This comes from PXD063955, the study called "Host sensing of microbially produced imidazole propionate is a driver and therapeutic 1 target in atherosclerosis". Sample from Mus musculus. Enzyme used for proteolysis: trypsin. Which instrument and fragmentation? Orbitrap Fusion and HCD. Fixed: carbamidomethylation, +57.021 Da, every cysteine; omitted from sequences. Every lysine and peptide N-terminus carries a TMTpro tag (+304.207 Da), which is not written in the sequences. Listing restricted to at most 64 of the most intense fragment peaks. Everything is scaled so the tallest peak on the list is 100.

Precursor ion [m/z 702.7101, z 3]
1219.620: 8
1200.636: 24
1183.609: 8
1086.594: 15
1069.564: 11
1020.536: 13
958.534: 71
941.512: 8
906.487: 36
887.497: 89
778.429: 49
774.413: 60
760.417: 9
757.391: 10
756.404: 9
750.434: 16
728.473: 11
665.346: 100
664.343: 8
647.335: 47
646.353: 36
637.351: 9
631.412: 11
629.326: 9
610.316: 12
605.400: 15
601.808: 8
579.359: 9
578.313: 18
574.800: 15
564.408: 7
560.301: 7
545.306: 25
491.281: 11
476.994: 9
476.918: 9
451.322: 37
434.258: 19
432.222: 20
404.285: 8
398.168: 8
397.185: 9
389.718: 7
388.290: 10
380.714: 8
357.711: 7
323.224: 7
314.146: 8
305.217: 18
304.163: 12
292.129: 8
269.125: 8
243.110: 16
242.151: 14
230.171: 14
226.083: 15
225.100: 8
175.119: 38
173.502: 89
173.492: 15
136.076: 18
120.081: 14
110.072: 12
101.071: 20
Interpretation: EGSSLQNQALQTLQER, almost certain, 99%
Elemental formula: C81[13C]7H149N25[15N]2O32
Precursor mass error: +2.2 ppm
Matched intensity: 67%
Cleavages seen: 15 of 15
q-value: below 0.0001
From protein: Golgin subfamily A member 5 (Golga5, Q9QYE6)
Position in protein: 336-351
Protein's organism: Mus musculus
Order not shown by the fragments: none
Ions assigned: 101.071 (Imm-Q); 175.119 (y1); 242.151 (int(LQ)); 243.110 (int(QN)); 304.163 (y2); 305.217 (whole tag); 314.146 (int(NQA)); 432.222 (y3); 434.258 (b1); 491.281 (b2); 545.306 (y4); 560.301 (b3-H2O); 578.313 (b3); 629.326 (y5-NH3); 637.351 (a4); 646.353 (y5); 647.335 (b4-H2O); 665.346 (b4); 750.434 (a5); 756.404 (y6-H2O); 757.391 (y6-NH3); 760.417 (b5-H2O); 774.413 (y6); 778.429 (b5); 887.497 (y7); 906.487 (b6); 941.512 (y8-NH3); 958.534 (y8); 1020.536 (b7); 1069.564 (y9-NH3); 1086.594 (y9); 1183.609 (y10-NH3); 1200.636 (y10); 1219.620 (b9)